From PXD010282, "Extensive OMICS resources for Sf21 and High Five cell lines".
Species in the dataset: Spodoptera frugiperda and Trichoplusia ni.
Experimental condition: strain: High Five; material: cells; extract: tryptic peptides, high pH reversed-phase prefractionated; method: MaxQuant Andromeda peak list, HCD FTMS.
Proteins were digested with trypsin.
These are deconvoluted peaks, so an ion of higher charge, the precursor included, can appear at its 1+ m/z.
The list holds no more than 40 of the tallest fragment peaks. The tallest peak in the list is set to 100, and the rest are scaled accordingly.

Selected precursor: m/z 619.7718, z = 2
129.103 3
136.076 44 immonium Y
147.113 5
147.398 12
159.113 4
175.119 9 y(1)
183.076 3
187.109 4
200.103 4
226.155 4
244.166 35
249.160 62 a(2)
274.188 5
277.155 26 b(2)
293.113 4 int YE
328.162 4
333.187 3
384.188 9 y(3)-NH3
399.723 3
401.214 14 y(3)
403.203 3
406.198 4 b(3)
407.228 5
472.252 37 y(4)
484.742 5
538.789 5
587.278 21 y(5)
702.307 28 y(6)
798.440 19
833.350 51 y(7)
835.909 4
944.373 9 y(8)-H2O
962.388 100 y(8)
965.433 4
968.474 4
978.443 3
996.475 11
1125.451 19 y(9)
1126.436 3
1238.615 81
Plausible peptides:
#1 LYEMDDAPER	almost certain
Theoretical neutral mass: 1237.5285 Da; Precursor neutral mass: 1237.529 Da; Order not fixed by the main ion series: P8-E9